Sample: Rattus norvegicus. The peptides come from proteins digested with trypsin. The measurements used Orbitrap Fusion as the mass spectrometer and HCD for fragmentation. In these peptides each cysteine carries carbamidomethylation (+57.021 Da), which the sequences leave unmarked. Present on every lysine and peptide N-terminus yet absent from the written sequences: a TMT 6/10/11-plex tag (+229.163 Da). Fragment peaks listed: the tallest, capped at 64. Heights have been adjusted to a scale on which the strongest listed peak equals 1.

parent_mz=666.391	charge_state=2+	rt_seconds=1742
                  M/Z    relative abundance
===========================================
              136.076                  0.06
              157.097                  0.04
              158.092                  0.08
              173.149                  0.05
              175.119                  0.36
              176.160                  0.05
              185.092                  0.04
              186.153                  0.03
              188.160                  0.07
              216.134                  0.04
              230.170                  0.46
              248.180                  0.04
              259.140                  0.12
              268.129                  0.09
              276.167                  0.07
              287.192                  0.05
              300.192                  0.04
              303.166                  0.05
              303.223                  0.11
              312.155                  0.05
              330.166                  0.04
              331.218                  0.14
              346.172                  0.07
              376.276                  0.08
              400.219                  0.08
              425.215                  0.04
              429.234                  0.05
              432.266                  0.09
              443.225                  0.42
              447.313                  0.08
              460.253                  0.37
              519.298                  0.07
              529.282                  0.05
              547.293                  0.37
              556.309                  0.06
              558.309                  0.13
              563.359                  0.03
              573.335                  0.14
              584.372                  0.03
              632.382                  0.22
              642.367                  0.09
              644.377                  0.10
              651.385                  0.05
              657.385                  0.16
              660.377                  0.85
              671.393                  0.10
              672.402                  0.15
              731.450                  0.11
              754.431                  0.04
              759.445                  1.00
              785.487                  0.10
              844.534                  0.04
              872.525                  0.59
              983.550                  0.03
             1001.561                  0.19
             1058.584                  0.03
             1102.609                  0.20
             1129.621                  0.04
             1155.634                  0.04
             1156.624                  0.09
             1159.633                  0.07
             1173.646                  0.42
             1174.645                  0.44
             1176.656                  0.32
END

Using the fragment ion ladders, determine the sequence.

For precursor m/z 666.391 and charge 2+: neutral mass 1330.767 Da.

From the C-terminus, the y series, with water plus one proton (19.018) as its origin:
y1 175.119: +156.101 = R
y2 276.167: +101.048 = T
y 573.335: +297.168 = residues left unassigned
y 672.402: +99.067 = V
y 785.487: +113.085 = L/I
y 1001.561: +216.074 = tentatively D + T, or E + S, order unknown
How far from the last y ion to MH+? 330.21 = T with the terminal +229.16

Beginning at a proton (1.007), read the b ions from the N-terminus:
b1 331.218: +330.211 = T with the terminal +229.16
b3 547.293: +216.075 = tentatively D + T, or E + S, order unknown
b4 660.377: +113.084 = L/I
b5 759.445: +99.068 = V
b6 872.525: +113.080 = L/I

From b 872.525, y 276.167 and the neutral mass: 184.09 = tentatively P + S, order unknown

That gives T<gap 216.075>LVL<gap 184.09>TR; these steps do not settle the rest. I and L are not distinguished.

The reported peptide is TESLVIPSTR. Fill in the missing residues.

Gap 216.075 -> ES (216.075)
Gap 184.09 -> PS (184.085)
The peptide's calculated mass is 1330.766 Da.

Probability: 0.99
Identified fragments: 157.097 (internal-PS-CO), 158.092 (y1-NH3), 175.119 (y1), 185.092 (internal-PS), 230.170 (cleaved tag), 259.140 (y2-NH3), 276.167 (y2), 300.192 (internal-SLV), 303.223 (a1), 312.155 (internal-ESL-H2O), 330.166 (internal-ESL), 331.218 (b1), 346.172 (y3-NH3), 429.234 (internal-ESLV), 432.266 (a2), 443.225 (y4-NH3), 519.298 (a3), 529.282 (b3-H2O), 547.293 (b3), 556.309 (y5-NH3), 573.335 (y5), 632.382 (a4), 642.367 (b4-H2O), 657.385 (parent-H2O 2+), 660.377 (b4), 672.402 (y6), 731.450 (a5), 759.445 (b5), 785.487 (y7), 844.534 (a6), 872.525 (b6), 983.550 (y9-H2O), 1001.561 (y9)